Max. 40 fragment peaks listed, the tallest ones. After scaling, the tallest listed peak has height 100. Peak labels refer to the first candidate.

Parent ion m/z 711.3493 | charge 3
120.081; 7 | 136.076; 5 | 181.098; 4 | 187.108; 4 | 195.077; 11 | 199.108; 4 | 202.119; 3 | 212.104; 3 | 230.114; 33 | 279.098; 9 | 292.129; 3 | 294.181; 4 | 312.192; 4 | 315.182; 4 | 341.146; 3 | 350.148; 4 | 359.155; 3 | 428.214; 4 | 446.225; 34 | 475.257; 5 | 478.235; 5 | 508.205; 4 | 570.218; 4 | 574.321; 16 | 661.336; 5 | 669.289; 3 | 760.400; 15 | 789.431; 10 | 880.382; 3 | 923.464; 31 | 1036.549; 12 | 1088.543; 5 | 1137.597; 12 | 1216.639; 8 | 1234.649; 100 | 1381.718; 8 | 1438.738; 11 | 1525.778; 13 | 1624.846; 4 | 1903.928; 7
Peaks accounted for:
* 446.23 = y4
* 574.32 = y5 +K
* 760.40 = y6 +W
* 923.46 = y7 +Y
* 1036.55 = y8 +I
* 1137.60 = y9 +T
* 1234.65 = y10 +P
* 1381.72 = y11 +F
* 1438.74 = y12 +G
* 1525.78 = y13 +S
* 1624.85 = y14 +V
* 230.11 = b2 +TQ
* 508.21 = b4 +YD
* 428.21 = y4-H2O
* 1216.64 = y10-H2O
* 212.10 = b2-H2O
* 880.38 = b8-H2O
* 202.12 = a2
* 181.10 = int PT-H2O
* 187.11 = int VS
* 199.11 = int PT
* 279.10 = int YD
* 292.13 = int QY
* 294.18 = int PTI-H2O
* 312.19 = int PTI
* 315.18 = int WK
* 350.15 = int YW
* 359.16 = int DVSG
* 475.26 = int PTIY
* 661.34 = int PTIYW
* 789.43 = int PTIYWK
* 120.08 = imm. F
* 136.08 = imm. Y
Candidate peptides:
- TQYDVSGFPTIYWKPSDK (0.99)
Mods: none; Chemical formula: C100H142N22O30; Monoisotopic mass: 2131.0262 Da; Matched intensity: 91%; Bond coverage: 12 of 17; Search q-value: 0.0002; Protein match: Protein disulfide-isomerase (LOC113501793, A0A7E5WEJ6); Organism: Trichoplusia ni; Neutral mass: 2131.026 Da

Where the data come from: The study covers Spodoptera frugiperda and Trichoplusia ni. Experimental condition: strain: High Five; material: cells; extract: tryptic peptides, high pH reversed-phase prefractionated; method: MaxQuant Andromeda peak list, HCD FTMS. Peptides were produced with trypsin as the protease. Processing: isotope clusters collapsed and converted to charge 1; other peaks left as measured.